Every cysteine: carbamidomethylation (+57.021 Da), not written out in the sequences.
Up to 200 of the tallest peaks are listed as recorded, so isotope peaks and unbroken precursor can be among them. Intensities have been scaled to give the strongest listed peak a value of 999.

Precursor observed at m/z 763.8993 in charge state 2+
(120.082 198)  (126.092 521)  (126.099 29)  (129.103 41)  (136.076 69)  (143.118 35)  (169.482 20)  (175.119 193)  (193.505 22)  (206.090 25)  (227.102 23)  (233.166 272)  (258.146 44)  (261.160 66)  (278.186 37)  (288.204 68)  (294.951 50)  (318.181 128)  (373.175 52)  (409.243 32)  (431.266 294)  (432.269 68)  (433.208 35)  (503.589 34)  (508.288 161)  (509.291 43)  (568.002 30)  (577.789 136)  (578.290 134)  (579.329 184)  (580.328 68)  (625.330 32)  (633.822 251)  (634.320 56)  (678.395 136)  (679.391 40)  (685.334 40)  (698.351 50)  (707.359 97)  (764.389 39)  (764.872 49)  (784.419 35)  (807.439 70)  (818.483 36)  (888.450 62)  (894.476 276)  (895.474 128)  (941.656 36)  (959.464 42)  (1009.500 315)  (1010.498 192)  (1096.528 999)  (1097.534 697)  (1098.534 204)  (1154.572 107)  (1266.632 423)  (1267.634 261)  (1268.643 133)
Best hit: IFK[Acetyl]SDSEVAGYIR [99%]
PTMs: acetylation on K3
Molecular formula: C69H107N17O22
Mass error: +4.2 ppm
Explained intensity: 85%
Source protein: Probable serine carboxypeptidase CPVL (CPVL, Q9H3G5)
Position in protein: 421-433
Protein's organism: Homo sapiens
Order not fixed by the main ion series: G10-Y11
Peak annotations: 120.082 F immonium, 126.092 K(ac)-NH3 immonium, 136.076 Y immonium, 143.118 K(ac) immonium, 175.119 y1+, 233.166 a2+, 258.146 internal K[Acetyl]S, 261.160 b2+, 288.204 y2+, 318.181 internal FK[Acetyl], 373.175 internal K[Acetyl]SD, 431.266 b3+, 432.269 b3+ M+1, 508.288 y4+, 509.291 y4+ M+1, 579.329 y5+, 580.328 y5+ M+1, 633.822 y11++, 634.320 y11++ M+1, 678.395 y6+, 698.351 y12-H2O++, 707.359 y12++, 807.439 y7+, 894.476 y8+, 895.474 y8+ M+1, 1009.500 y9+, 1010.498 y9+ M+1, 1096.528 y10+, 1097.534 y10+ M+1, 1098.534 y10+ M+2, 1266.632 y11+, 1267.634 y11+ M+1, 1268.643 y11+ M+2

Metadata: The sample analysed here came from Homo sapiens. enzyme=trypsin. Fragmentation technique: HCD.